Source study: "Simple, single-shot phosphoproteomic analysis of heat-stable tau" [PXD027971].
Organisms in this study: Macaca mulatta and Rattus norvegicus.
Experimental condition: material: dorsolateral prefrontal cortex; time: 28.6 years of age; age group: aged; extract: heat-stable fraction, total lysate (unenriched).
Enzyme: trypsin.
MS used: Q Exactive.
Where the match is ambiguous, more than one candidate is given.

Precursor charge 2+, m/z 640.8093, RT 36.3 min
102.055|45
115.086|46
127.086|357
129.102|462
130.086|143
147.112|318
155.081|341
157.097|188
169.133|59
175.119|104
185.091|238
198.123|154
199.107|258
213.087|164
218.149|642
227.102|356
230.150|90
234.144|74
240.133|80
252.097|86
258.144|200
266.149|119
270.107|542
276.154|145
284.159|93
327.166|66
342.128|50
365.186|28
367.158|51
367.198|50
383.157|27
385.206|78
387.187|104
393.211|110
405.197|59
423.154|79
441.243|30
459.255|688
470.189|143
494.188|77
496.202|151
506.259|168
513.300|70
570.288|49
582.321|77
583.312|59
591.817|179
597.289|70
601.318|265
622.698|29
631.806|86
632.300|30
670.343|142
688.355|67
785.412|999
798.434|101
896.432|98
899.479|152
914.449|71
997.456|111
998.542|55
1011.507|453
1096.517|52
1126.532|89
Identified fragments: 147.11 [y1] | 234.14 [y2] | 459.26 [y5] | 688.36 [y7] | 785.41 [y8] | 393.21 [y8^2] | 914.45 [y9] | 1011.51 [y10] | 506.26 [y10^2] | 1126.53 [y11] | 155.08 [b2] | 270.11 [b3] | 367.16 [b4] | 496.20 [b5] | 129.10 [y1-H2O] | 130.09 [y1-NH3] | 441.24 [y5-H2O] | 570.29 [y6-NH3] | 670.34 [y7-H2O] | 252.10 [b3-H2O] | 127.09 [a2] | 631.81 [prec-H2O^2] | 632.30 [prec-NH3^2] | 185.09 [internal-PD-CO] | 199.11 [internal-PT] | 213.09 [internal-PD] | 227.10 [internal-PE] | 327.17 [internal-PTQ] | 342.13 [internal-DPE] | 102.06 [immonium E]
Candidate peptides: {"GPDPEPTQPGASK": 0.99}
Modified residues: none | Monoisotopic mass: 1279.6044 Da | Precursor mass error: -0.3 ppm | Explained intensity: 63% | Backbone bonds with an ion: 8 of 12 | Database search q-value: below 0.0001 | Source protein: Neural cell adhesion molecule 1 (NCAM1, A0A1D5R867) | Protein's organism: Macaca mulatta | Neutral mass: 1279.604 Da | Order not fixed by the main ion series: G1-P2, T7-Q8, P9-A11